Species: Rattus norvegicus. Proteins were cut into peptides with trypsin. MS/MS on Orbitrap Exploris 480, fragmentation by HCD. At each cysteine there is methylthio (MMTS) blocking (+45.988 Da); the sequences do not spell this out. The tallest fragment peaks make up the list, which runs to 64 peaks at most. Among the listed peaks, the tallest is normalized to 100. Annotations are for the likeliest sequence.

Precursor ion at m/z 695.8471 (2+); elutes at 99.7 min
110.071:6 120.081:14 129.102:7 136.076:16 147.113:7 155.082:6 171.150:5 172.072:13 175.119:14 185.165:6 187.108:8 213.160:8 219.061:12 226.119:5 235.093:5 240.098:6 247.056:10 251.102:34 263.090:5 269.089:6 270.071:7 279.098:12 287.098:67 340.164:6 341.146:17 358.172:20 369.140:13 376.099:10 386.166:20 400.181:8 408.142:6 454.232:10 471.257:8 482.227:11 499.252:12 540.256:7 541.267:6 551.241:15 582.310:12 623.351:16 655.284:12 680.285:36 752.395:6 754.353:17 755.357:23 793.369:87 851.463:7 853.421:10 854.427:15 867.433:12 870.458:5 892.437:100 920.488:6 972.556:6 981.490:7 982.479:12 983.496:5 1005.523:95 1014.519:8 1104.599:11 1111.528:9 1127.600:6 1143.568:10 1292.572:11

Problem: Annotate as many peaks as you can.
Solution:
175.119: y1 +R
551.241: y4 +CNL
680.285: y5 +E
793.369: y6 +I
892.437: y7 +V
1005.523: y8 +L
1104.599: y9 +V
172.072: b2 +GN
287.098: b3 +D
386.166: b4 +V
499.252: b5 +L
269.089: b3-H2O
270.071: b3-NH3
369.140: b4-NH3
482.227: b5-NH3
358.172: a4
471.257: a5
185.165: VL-CO internal
213.160: VL internal

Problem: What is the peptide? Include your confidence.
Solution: GNDVLVIECNLR - very high
Probable second peptide in the scan: DYEQVVDMFSR (2+), giving b2 279.098, b3 408.142, y4 540.256, y5 655.284, y6 754.353, y7 853.421